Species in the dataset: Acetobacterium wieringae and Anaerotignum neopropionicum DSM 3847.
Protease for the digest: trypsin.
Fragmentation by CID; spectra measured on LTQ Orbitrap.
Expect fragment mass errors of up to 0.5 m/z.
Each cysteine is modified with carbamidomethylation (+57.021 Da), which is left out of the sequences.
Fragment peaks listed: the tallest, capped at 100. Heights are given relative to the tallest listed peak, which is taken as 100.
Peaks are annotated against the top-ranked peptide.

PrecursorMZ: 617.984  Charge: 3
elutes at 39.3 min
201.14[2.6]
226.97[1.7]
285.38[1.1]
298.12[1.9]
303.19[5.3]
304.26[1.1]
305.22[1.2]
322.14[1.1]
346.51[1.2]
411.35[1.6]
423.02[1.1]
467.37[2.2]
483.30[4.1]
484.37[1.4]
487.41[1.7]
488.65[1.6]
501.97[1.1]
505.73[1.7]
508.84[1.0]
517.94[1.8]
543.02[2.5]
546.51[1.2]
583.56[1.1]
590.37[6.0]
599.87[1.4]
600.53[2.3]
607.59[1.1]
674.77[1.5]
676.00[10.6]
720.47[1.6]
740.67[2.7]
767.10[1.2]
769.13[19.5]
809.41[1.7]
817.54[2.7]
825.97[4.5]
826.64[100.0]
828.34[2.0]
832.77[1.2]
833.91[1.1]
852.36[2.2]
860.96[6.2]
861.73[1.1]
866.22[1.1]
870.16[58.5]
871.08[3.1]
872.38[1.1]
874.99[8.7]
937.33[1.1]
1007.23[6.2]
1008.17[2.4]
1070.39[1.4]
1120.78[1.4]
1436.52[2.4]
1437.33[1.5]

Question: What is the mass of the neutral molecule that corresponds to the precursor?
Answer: 1850.930 Da, calculated as (m/z − 1.00728) × 3.

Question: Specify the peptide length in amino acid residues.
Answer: The peptide is 16 residues long.

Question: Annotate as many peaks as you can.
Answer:
y2 +KR: 303.19
y11(2+): 676.00
y12(2+) +E: 740.67
y13(2+) +G: 769.13
y14(2+) +D: 826.64
y15(2+) +S: 870.16
b2 +IS: 201.14
y5-H2O: 600.53
y14-H2O(2+): 817.54
y15-H2O(2+): 860.96

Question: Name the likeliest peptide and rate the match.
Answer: ISDGEIYIEDVLSDKR
ID confidence: secure
Other contenders: none close

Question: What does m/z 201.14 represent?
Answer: m/z 201.14 corresponds to b2, i.e. the first 2 residues (IS), charge 1+.